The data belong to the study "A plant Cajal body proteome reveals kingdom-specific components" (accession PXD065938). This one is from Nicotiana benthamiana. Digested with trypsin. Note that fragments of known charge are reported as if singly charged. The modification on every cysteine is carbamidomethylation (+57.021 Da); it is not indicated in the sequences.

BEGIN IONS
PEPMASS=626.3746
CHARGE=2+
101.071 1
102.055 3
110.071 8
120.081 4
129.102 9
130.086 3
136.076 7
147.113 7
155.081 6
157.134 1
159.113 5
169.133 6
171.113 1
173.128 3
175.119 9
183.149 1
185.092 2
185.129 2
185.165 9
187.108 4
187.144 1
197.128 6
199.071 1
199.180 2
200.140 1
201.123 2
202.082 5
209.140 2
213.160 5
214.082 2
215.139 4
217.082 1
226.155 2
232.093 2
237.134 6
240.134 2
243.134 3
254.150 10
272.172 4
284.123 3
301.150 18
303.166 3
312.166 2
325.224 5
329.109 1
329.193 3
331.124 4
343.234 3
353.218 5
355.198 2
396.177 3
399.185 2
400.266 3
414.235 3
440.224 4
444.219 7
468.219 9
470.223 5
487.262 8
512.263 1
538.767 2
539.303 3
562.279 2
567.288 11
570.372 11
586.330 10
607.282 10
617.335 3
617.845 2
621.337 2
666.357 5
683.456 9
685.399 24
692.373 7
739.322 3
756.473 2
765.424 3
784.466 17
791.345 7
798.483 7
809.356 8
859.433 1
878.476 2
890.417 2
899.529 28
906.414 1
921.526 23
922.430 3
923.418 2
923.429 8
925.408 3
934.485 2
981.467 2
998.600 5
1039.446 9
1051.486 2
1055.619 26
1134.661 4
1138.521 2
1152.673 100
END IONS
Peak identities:
175.12 y1
272.17 y2
400.27 y3
570.37 y5
683.46 y6
798.48 y7
899.53 y8
998.60 y9
1055.62 y10
1152.67 y11
197.13 b2
254.15 b3
353.22 b4
1134.66 y11-H2O
169.13 a2
226.16 a3
325.22 a4
355.20 int(PGVT)
470.22 int(PGVTD)
Call: VPGVTDIGLKPR
P(correct): 99%
Elemental formula: C56H98N16O16; Monoisotopic mass: 1250.7347 Da; Mass error: -0.0 ppm; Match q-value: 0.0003